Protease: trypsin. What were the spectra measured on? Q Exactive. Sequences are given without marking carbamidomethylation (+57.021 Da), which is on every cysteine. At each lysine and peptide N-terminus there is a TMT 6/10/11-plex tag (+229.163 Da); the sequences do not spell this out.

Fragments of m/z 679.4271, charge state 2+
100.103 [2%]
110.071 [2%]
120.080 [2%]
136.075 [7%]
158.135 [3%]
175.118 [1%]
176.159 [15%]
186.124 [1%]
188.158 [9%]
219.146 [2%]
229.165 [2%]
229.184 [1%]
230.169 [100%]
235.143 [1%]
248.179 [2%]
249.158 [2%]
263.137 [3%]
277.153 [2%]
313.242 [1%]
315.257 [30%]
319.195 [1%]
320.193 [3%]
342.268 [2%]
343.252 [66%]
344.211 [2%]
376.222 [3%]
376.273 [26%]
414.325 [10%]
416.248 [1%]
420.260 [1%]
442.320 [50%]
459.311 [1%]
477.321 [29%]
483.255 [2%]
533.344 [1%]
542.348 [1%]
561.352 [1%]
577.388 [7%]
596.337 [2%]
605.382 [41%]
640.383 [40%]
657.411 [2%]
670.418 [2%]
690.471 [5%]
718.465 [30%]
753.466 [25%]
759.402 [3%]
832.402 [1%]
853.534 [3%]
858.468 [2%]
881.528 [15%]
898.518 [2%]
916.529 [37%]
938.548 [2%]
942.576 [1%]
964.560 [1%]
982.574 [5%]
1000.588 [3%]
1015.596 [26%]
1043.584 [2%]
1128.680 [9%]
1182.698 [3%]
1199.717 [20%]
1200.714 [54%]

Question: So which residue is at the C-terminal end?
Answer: Lysine, i.e. K.

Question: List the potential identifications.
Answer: LVYLYTK
Conf.: 99%
Other possibilities: none in contention

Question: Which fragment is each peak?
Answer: 230.17: cleaved tag; 343.25: b(1); 442.32: b(2); 605.38: b(3); 640.38: y(3); 916.53: y(5); 718.47: b(4); 315.26: a(1); 477.32: y(2); 1015.60: y(6); 376.27: y(1); 753.47: y(4); 881.53: b(5); 414.33: a(2); 577.39: a(3); 136.08: immonium Y; 982.57: b(6); 690.47: a(4); 853.53: a(5); 376.22: internal VYL; 263.14: internal VY; 670.42: p-H2O^2; 277.15: internal YL; 249.16: internal YL-CO; 898.52: y(5)-H2O; 459.31: y(2)-H2O; 235.14: internal VY-CO; 964.56: b(6)-H2O

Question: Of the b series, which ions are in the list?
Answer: b1, b2, b3, b4, b5 and b6.